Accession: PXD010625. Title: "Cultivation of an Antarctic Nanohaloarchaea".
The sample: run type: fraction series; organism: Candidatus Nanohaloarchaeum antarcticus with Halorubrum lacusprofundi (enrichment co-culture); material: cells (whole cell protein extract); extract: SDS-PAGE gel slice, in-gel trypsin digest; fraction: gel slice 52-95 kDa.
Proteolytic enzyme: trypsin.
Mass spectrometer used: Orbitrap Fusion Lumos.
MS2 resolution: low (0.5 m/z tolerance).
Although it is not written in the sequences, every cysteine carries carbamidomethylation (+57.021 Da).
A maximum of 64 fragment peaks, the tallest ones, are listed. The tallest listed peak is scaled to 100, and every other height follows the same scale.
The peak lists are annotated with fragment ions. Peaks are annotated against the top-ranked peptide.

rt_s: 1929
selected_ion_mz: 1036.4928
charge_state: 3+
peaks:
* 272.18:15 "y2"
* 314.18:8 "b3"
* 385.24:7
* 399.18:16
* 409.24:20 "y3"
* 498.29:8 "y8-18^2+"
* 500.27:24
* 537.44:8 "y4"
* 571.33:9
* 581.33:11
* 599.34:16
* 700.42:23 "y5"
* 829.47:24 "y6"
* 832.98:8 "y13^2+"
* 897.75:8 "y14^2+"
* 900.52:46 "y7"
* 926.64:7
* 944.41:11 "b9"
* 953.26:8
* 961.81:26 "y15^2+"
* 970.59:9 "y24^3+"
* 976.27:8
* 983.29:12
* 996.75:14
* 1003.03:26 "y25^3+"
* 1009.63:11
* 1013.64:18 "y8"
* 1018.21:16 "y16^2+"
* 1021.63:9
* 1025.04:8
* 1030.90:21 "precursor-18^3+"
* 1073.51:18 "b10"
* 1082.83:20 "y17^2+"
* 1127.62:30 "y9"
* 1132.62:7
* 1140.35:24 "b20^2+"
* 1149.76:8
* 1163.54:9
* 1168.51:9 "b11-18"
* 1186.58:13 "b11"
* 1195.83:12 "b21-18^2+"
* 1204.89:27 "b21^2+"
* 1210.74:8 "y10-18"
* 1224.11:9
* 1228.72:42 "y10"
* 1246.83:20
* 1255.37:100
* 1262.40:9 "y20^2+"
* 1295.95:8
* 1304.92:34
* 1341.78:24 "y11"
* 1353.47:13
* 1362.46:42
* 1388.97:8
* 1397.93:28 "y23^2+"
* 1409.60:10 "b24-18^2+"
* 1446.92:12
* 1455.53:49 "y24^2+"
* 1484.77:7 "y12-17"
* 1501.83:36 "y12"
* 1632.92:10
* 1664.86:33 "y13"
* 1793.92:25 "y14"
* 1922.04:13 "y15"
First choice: TPDGDVTEEEIKQ(+0.98)YCLTNLAEYKHPR
Confidence: 98%
PTMs: deamidation on Q13
Theoretical neutral mass: 3106.4553 Da
Precursor mass error: +0.4 ppm
Share of listed intensity explained: 62%
Stretches of unproven order: G4-V6, T7-E9, P25-R26